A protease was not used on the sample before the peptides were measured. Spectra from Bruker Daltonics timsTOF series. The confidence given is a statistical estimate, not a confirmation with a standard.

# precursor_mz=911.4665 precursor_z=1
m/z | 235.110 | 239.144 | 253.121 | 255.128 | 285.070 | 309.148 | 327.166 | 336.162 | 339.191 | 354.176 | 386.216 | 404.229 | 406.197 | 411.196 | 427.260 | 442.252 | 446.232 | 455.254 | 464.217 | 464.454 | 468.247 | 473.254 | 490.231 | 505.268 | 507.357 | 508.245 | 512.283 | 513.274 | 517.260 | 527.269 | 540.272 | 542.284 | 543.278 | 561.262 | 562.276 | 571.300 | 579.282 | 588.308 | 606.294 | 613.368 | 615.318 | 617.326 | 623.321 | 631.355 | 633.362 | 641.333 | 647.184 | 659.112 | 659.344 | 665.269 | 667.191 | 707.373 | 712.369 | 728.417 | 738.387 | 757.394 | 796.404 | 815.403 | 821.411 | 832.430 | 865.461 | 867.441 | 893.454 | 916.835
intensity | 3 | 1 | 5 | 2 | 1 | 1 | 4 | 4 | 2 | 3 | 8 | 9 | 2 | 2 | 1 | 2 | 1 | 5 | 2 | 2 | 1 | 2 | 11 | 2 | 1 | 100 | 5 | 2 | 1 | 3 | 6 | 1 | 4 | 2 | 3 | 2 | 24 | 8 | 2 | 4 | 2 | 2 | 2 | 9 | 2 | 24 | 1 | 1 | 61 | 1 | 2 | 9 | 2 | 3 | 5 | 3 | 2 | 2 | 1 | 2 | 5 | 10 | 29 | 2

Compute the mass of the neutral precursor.
The expression (m/z − 1.00728) × 1 evaluates to 910.459 Da.

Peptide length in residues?
Number of residues: 9.

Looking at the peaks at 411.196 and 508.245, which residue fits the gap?
The step is 97.049; proline (P) has residue mass 97.053 and matches it.

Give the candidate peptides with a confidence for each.
* FGKAPGTPH (confidence 99%)

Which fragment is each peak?
253.121 -> y2; 327.166 -> int APGT; 336.162 -> y3-H2O; 354.176 -> y3; 386.216 -> b4-H2O; 404.229 -> b4; 411.196 -> y4; 490.231 -> y5-H2O; 508.245 -> y5; 540.272 -> b6-H2O; 561.262 -> y6-H2O; 579.282 -> y6; 631.355 -> a7; 641.333 -> b7-H2O; 659.344 -> b7; 707.373 -> y7; 738.387 -> b8-H2O; 893.454 -> p-H2O

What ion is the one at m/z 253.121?
What appears at m/z 253.121 is y2, namely the last 2 residues (PH), charge 1+.

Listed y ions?
y2, y3, y4, y5, y6 and y7.